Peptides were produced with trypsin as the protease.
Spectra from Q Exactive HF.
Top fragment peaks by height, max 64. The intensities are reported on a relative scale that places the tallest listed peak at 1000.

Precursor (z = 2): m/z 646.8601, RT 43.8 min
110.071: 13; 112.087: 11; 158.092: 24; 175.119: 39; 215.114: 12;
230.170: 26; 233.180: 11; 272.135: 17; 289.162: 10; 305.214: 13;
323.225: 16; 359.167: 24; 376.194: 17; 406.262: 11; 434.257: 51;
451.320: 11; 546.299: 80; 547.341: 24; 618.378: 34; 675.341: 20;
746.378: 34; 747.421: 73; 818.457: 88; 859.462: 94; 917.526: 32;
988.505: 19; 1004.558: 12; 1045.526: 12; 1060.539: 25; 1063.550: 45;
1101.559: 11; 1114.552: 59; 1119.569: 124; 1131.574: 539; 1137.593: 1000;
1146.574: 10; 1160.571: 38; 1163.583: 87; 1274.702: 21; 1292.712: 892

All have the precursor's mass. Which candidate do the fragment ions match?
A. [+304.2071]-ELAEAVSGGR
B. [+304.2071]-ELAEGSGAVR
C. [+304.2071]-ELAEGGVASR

Choice A, [+304.2071]-ELAEAVSGGR.

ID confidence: secure, 99%
Fragment matches: y1 (175.119); y3 (289.162); y4 (376.194); y6 (546.299); y7 (675.341); y8 (746.378); y9 (859.462); b1 (434.257); b2 (547.341); b3 (618.378); b4 (747.421); b5 (818.457); b6 (917.526); b7 (1004.558); y1-17 (158.092); y2-17 (215.114); y3-17 (272.135); y4-17 (359.167); a1 (406.262); precursor (1292.712); imm. R-17 (112.087); cleaved tag (305.214)